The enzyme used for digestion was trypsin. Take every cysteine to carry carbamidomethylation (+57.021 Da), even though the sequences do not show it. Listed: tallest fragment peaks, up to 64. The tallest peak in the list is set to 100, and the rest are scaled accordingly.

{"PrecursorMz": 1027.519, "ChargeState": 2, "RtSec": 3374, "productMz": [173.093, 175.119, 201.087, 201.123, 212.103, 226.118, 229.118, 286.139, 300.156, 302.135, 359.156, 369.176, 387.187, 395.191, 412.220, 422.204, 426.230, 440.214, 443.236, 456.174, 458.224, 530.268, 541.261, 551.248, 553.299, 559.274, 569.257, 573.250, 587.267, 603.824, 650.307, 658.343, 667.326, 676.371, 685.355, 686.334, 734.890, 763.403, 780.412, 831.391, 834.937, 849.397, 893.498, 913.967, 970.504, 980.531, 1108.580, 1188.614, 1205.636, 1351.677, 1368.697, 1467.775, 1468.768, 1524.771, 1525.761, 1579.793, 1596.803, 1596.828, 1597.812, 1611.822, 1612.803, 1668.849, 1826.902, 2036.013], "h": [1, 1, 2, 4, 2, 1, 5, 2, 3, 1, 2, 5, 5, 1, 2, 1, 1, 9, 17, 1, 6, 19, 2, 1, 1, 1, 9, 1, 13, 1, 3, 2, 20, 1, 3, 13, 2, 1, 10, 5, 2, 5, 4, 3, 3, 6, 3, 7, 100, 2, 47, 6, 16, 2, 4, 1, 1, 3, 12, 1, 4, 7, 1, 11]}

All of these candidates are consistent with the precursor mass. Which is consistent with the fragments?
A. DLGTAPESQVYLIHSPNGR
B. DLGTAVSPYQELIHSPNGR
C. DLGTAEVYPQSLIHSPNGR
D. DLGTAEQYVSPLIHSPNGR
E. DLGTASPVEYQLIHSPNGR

C - DLGTAEVYPQSLIHSPNGR.

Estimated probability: 0.99
Identified fragments:
m/z 175.119: y1
m/z 443.236: y4
m/z 530.268: y5
m/z 667.326: y6
m/z 780.412: y7
m/z 893.498: y8
m/z 980.531: y9
m/z 1108.580: y10
m/z 1205.636: y11
m/z 1368.697: y12
m/z 1467.775: y13
m/z 1596.803: y14
m/z 229.118: b2
m/z 286.139: b3
m/z 387.187: b4
m/z 458.224: b5
m/z 587.267: b6
m/z 686.334: b7
m/z 849.397: b8
m/z 1524.771: b14
m/z 650.307: y6-NH3
m/z 1188.614: y11-NH3
m/z 1351.677: y12-NH3
m/z 1579.793: y14-NH3
m/z 369.176: b4-H2O
m/z 440.214: b5-H2O
m/z 569.257: b6-H2O
m/z 831.391: b8-H2O
m/z 201.123: a2
m/z 559.274: a6
m/z 658.343: a7
m/z 173.093: int TA
m/z 201.087: int AE
m/z 212.103: int PN
m/z 226.118: int PQ
m/z 300.156: int AEV
m/z 302.135: int TAE
m/z 359.156: int GTAE